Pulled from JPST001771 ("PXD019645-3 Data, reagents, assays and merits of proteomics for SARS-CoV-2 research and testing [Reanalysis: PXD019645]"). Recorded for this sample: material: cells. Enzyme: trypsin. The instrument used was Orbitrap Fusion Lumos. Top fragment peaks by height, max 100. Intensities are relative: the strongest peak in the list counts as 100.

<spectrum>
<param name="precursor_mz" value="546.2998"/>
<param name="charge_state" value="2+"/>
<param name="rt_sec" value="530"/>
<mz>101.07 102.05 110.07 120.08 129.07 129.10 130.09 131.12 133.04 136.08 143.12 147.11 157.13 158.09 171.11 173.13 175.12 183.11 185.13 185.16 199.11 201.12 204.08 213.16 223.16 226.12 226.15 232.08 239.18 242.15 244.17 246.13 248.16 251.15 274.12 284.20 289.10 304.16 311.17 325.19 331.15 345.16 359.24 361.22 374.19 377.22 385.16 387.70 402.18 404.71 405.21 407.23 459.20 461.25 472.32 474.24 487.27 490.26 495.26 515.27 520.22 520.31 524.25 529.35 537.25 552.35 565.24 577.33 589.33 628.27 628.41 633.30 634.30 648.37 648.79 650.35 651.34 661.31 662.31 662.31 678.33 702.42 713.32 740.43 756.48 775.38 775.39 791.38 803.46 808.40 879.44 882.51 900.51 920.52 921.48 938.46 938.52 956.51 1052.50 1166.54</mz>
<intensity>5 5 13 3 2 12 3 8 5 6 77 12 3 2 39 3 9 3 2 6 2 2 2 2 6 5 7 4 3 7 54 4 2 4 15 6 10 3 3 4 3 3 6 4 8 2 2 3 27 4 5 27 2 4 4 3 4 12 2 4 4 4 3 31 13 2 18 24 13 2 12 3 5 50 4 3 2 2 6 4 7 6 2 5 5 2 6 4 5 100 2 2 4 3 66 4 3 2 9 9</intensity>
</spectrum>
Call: AVIC[Carbamidomethyl]AGLYPK, probability 0.99
Mods: carbamidomethylation on C4; Chemical formula: C50H82N12O13S; Theoretical neutral mass: 1090.5845 Da; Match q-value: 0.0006; Stretches of unproven order: A1-V2
Peak annotations: 101.07: internal-AG-CO, 129.07: internal-AG, 129.10: y1-H2O, 130.09: y1-NH3, 133.04: imm C(cam), 136.08: imm Y, 143.12: a2, 147.11: y1, 171.11: b2, 185.16: internal-VI-CO, 204.08: internal-C[Carbamidomethyl]A-CO, 213.16: internal-VI, 226.15: y2-H2O, 232.08: internal-C[Carbamidomethyl]A, 242.15: internal-AGL, 244.17: y2, 246.13: internal-IC[Carbamidomethyl]-CO, 274.12: internal-IC[Carbamidomethyl], 284.20: b3, 289.10: internal-C[Carbamidomethyl]AG, 345.16: internal-IC[Carbamidomethyl]A, 402.18: internal-IC[Carbamidomethyl]AG, 404.71: y7^2+, 407.23: y3, 461.25: y8^2+, 487.27: a5, 515.27: b5, 520.31: y4, 577.33: y5, 648.37: y6, 791.38: y7-NH3, 808.40: y7, 921.48: y8